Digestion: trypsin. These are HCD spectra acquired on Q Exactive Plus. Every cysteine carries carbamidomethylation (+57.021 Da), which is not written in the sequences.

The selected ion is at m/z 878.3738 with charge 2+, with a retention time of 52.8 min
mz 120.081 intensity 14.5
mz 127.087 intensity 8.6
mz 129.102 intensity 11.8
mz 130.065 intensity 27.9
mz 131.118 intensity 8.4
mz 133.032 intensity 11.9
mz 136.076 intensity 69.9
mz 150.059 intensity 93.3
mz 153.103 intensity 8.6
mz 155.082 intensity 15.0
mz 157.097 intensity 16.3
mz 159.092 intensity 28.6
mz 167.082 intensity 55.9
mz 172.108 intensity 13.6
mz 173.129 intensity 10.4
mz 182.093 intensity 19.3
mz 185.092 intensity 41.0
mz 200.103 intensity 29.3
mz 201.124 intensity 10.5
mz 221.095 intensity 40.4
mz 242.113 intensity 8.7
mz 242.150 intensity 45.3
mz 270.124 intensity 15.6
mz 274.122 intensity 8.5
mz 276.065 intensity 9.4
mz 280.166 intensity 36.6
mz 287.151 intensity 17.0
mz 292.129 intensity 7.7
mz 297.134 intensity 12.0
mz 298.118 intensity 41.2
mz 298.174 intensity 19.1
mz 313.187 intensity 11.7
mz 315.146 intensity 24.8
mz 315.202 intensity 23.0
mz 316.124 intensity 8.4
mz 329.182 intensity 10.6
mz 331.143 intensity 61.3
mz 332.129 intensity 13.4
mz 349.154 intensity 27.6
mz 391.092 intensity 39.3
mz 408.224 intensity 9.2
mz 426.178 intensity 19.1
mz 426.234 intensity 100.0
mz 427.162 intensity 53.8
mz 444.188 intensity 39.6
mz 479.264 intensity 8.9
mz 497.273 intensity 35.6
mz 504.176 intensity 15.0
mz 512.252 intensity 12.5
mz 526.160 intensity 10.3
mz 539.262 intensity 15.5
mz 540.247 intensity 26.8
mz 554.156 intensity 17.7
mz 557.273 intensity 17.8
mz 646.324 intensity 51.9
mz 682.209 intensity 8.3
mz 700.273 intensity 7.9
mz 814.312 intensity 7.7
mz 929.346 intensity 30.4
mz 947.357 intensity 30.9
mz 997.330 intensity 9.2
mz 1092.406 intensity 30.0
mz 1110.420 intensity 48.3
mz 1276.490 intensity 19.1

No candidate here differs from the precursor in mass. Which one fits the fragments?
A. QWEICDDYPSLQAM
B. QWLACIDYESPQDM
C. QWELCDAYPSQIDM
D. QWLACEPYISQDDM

A, namely QWEICDDYPSLQAM. Series b and y, matched ions: 9 for A, 2 for B, 4 for C and 2 for D.

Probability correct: 0.99
Peaks accounted for: 426.23 (PSLQ internal); 150.06 (y1); 136.08 (imm. Y); 331.14 (y3-H2O); 167.08 (PS-H2O internal); 427.16 (b3-NH3); 646.32 (y6); 1110.42 (b8); 242.15 (LQ internal); 298.12 (b2-NH3); 185.09 (PS internal); 221.10 (y2); 444.19 (b3); 391.09 (CDD internal); 280.17 (PSL-H2O internal); 497.27 (PSLQA internal); 947.36 (b7); 929.35 (b7-H2O); 1092.41 (b8-H2O); 200.10 (QA internal); 159.09 (imm. W); 349.15 (y3); 540.25 (b4-NH3); 315.15 (b2); 426.18 (b3-H2O); 1276.49 (b10-H2O); 298.17 (PSL internal); 557.27 (b4); 554.16 (CDDY internal); 287.15 (a2); 157.10 (PS-CO internal); 539.26 (b4-H2O); 504.18 (ICDD internal); 172.11 (QA-CO internal); 332.13 (y3-NH3); 297.13 (b2-H2O); 313.19 (LQA internal); 329.18 (SLQ internal); 201.12 (SL internal); 173.13 (SL-CO internal); 276.07 (CD internal); 274.12 (IC internal); 700.27 (b5-NH3); 814.31 (b6-H2O)